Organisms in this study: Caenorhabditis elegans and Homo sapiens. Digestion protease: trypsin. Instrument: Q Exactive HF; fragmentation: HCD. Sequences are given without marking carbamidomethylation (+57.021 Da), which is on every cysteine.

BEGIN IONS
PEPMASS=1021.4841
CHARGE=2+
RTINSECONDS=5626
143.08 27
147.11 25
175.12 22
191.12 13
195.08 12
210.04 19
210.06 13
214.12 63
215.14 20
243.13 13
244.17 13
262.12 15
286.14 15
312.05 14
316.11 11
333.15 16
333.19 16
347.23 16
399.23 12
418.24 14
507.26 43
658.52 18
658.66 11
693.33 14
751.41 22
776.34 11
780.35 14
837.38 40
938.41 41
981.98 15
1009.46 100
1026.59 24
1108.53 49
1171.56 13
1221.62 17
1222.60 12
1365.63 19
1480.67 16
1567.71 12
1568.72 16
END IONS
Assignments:
1009.46 y10
214.12 b3
1108.53 y11
507.26 y4
938.41 y9
837.38 y8
143.08 b2
147.11 y1
1221.62 y12
1568.72 y16+i
1480.67 y15
347.23 y3
333.15 AFN internal
262.12 FN internal
693.33 y6
780.35 y7
1567.71 y16
Interpretation: AAAFNSDGSLVATGSADCSIK
Match probability: 0.99
Mods: only the fixed ones
Elemental formula: C84H136N24O33S
Monoisotopic mass: 2040.9422 Da
Precursor error: +5.6 ppm
Bonds covered: 14 of 20
Protein match: Cleavage stimulation factor 50 kDa subunit (cpf-1, Q19864)
Position in protein: 114-134
Taxon: Caenorhabditis elegans
Measured neutral mass: 2040.954 Da
Order not shown by the fragments: F4-N5, D7-S9, A16-D17, S19-I20